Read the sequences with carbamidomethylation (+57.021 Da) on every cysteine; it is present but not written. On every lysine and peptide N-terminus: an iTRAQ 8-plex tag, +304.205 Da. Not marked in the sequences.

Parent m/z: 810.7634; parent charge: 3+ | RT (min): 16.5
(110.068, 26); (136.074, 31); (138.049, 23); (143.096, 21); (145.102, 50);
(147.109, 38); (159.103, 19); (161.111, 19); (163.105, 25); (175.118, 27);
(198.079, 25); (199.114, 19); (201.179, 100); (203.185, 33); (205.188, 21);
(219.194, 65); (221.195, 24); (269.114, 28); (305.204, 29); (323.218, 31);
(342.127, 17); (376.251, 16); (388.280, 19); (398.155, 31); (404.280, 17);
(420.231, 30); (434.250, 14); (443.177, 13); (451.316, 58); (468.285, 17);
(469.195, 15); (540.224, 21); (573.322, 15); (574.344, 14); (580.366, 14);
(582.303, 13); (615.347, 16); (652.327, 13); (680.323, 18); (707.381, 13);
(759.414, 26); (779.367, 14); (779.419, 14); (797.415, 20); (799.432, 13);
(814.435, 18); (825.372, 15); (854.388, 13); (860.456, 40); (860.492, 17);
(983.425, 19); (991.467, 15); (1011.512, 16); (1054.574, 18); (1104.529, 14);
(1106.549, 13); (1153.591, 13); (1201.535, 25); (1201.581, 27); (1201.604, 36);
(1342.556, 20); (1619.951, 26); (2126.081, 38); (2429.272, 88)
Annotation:
y(1) 175.118
y(6) 759.414
y(7) 860.456
y(9) 1104.529
y(10) 1201.581
b(1) 468.285
b(4) 797.415
b(5)²⁺ 615.347
imm(Y) 136.074
Best candidate: YNNTKPEDTWPTISR (90%)
Elemental formula: C94[13C]14H168N28[15N]2O33; Explained intensity: 14%; Bonds covered: 7 of 14; Protein match: Uncharacterized protein (Ahy_A05g021779, A0A445CYG4); Observed mass: 2429.268 Da; Order taken from the database: N2-T4, E7-D8, W10-S14

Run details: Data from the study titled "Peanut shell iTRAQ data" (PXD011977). The origin of the sample is Arachis hypogaea. Digestion enzyme: trypsin. The mass spectrometer was TripleTOF 5600.